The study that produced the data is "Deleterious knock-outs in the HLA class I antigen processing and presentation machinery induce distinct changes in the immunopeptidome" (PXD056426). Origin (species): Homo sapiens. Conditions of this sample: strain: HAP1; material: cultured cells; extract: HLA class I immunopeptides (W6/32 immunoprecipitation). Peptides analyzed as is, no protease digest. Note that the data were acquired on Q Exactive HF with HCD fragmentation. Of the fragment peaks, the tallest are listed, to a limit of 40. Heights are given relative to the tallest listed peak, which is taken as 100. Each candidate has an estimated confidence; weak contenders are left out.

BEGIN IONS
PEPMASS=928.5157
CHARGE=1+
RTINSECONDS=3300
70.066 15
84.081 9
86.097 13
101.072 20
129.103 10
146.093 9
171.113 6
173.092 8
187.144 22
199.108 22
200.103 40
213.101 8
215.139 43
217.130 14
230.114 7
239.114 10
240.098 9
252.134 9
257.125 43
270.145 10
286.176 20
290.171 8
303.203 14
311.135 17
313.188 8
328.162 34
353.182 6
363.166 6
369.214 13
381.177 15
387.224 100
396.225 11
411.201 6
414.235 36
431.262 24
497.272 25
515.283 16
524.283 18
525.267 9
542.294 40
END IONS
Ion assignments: 290.171 [y3 +TAV], 387.224 [y4 +P], 515.283 [y5 +Q], 215.139 [b2 +TL], 286.176 [b3 +A], 414.235 [b4 +Q], 542.294 [b5 +Q], 171.113 [y2-H2O], 369.214 [y4-H2O], 497.272 [y5-H2O], 396.225 [b4-H2O], 524.283 [b5-H2O], 525.267 [b5-NH3], 187.144 [a2], 173.092 [int(TA)], 199.108 [int(PT)], 200.103 [int(AQ)], 252.134 [int(PTA-H2O)], 257.125 [int(QQ)], 270.145 [int(PTA)], 313.188 [int(LAQ)], 328.162 [int(AQQ)], 70.066 [imm. P], 86.097 [imm. L/I], 101.072 [imm. Q]
Best match: TLAQQPTAV
Est. probability: 99%
Other contenders: none found
Modifications: none
Formula: C40H69N11O14
Calculated mass: 927.5025 Da
Error: +6.3 ppm
Matched intensity: 78%
Protein match: Nuclear transcription factor Y subunit gamma (NFYC, Q13952)
Residues whose order the peaks leave open: T1-L2, T7-V9